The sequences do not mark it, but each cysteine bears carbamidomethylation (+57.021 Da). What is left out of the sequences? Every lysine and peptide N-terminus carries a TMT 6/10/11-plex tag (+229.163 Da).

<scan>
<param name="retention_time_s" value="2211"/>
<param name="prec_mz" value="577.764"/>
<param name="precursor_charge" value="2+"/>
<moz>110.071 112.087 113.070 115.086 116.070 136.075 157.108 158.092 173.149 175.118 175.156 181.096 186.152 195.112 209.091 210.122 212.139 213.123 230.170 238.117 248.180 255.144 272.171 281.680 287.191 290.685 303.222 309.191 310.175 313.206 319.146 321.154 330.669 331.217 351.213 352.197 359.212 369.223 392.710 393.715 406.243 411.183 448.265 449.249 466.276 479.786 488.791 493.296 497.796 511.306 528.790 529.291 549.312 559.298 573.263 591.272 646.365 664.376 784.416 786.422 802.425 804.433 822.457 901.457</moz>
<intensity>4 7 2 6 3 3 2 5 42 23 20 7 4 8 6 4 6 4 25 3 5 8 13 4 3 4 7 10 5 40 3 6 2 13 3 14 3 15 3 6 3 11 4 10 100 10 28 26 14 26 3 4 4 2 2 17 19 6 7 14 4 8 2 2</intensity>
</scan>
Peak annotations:
175.118: y1
272.171: y2
369.223: y3
466.276: y4
411.183: b1
157.108: y1-H2O
158.092: y1-NH3
255.144: y2-NH3
351.213: y3-H2O
352.197: y3-NH3
448.265: y4-H2O
449.249: y4-NH3
549.312: y5-H3PO4
646.365: y6-H3PO4
591.272: b3-H3PO4
112.087: Imm-R-NH3
230.170: whole tag
Match: T[Phospho]PT[Phospho]PPPR
Confidence in the match: firm
Next best: nothing close
Share of listed intensity explained: 41%
Bond coverage: 5 of 6
Source protein: Serine/arginine repetitive matrix protein 1 (SRRM1, Q8IYB3)
Taxon: Homo sapiens
Measured neutral mass: 1153.513 Da
Order not shown by the fragments: P2-T3

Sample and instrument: The analysed material came from Homo sapiens. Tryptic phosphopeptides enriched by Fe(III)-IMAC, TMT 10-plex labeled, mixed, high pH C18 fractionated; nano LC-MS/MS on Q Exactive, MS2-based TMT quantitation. Sample conditions: material: biliary tract cancer cells; strain: KKU-100; time: 15 min; extract: Fe(III)-IMAC phosphopeptide enrichment. Protease for the digest: trypsin. Data were collected on Q Exactive.